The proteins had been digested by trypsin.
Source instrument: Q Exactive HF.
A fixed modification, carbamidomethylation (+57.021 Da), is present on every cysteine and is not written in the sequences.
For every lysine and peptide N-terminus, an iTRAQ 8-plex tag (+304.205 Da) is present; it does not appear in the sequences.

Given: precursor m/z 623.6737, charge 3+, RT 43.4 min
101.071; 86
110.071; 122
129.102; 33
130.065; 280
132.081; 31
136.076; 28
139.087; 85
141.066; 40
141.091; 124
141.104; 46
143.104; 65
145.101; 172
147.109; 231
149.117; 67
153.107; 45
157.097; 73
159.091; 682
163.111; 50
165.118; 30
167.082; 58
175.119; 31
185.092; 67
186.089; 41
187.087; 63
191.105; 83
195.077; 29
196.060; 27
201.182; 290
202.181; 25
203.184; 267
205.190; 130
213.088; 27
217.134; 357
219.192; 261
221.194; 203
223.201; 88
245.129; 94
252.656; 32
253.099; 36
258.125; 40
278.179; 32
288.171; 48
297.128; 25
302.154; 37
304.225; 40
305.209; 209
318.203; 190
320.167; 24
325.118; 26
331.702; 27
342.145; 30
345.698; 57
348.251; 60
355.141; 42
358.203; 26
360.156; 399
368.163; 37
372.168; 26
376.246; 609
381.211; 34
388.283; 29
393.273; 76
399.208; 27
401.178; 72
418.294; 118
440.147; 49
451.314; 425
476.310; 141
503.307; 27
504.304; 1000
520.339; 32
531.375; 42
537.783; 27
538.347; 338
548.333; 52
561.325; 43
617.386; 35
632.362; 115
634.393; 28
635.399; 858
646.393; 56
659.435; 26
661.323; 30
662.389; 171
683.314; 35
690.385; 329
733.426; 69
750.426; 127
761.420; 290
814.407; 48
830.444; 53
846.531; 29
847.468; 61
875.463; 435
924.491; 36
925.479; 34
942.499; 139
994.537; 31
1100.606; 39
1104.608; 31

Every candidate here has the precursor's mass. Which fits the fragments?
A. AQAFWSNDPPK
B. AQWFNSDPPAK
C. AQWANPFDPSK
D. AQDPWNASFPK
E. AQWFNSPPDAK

(C)

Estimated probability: 99%
Assigned peaks:
  101.071 immonium Q
  157.097 int PS-CO
  159.091 immonium W
  167.082 int PS-H2O
  185.092 int PS
  213.088 int DP
  217.134 int PF-CO
  245.129 int PF
  305.209 tag ion
  318.203 y3++
  348.251 a1+
  360.156 int PFD
  376.246 b1+
  451.314 y1+
  476.310 a2+
  504.304 b2+
  520.339 y2-H2O+
  538.347 y2+
  617.386 y3-H2O+
  635.399 y3+
  662.389 a3+
  690.385 b3+
  733.426 a4+
  750.426 y4+
  761.420 b4+
  847.468 a5+
  875.463 b5+
  994.537 y6+